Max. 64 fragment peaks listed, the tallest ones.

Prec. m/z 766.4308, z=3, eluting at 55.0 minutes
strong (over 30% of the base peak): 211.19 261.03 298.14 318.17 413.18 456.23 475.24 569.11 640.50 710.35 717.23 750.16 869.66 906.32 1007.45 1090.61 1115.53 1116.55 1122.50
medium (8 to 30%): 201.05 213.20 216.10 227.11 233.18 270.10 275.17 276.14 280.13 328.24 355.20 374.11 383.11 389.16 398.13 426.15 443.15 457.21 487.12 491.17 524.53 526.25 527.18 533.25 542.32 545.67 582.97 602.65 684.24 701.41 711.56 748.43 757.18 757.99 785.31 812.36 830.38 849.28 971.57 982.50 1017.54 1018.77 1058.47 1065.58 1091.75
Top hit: K[Butyryl]AEQIATGLTVGSWTDLPLVK
Match confidence: 80%
Other candidates: none
Measured neutral mass: 2296.271 Da
Ions assigned: 270.10 = b(2), 456.23 = y(4), 457.21 = y(4) isotope, 533.25 = b(10)-H2O++, 542.32 = b(10)++, 569.11 = y(5), 582.97 = b(11)-H2O++, 640.50 = b(5), 684.24 = y(6), 757.18 = b(14)++, 785.31 = y(7), 812.36 = b(7), 971.57 = y(8), 982.50 = b(9), 1017.54 = b(19)-H2O++, 1058.47 = y(9), 1115.53 = y(10)

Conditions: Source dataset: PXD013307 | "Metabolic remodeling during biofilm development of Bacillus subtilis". This one is from Bacillus subtilis subsp. subtilis NCIB 3610 = ATCC 6051 = DSM 10. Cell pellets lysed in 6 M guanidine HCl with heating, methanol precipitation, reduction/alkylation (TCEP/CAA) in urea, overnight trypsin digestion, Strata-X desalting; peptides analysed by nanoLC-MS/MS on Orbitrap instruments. The sample: strain: NCIB 3610; material: pellicle biofilm cells; time: 28 h. Digestion of the proteins employed trypsin. Which fragmentation method? HCD. Fragment masses are of low resolution, good to about 0.5 m/z.